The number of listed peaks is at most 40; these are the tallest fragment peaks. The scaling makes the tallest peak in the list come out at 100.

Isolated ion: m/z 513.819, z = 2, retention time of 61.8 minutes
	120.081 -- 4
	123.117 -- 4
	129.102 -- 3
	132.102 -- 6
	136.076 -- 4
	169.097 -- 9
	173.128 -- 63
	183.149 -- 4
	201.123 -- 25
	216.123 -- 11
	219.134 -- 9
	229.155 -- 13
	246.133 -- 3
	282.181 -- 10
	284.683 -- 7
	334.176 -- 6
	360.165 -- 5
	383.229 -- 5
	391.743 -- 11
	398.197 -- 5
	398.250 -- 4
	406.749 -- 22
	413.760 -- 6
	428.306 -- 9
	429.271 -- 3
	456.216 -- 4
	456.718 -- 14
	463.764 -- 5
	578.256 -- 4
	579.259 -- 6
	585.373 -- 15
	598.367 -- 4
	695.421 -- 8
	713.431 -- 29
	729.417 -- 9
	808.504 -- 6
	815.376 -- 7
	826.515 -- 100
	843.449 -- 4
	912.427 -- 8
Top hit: TVLQRPLSL
Estimated confidence: 0.70
Other candidates: SILQRPLSL - 0.25
The fragments do not clearly separate these candidates.
Observed mass: 1025.623 Da
Fragment assignments (first sequence): y1 132.102, y2 219.134, y4 429.271, y5 585.373, y6 713.431, y7 826.515, y7^2 413.760, b2 201.123, b5 598.367, b6 695.421, b7 808.504, a2 173.128, internal LQR 398.250

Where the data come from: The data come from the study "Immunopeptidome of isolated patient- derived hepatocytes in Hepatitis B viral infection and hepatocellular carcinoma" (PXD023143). In terms of species, the sample is from Homo sapiens. Peptides analyzed as is, no protease digest. Mass spectrometer Orbitrap Fusion Lumos, fragmentation HCD.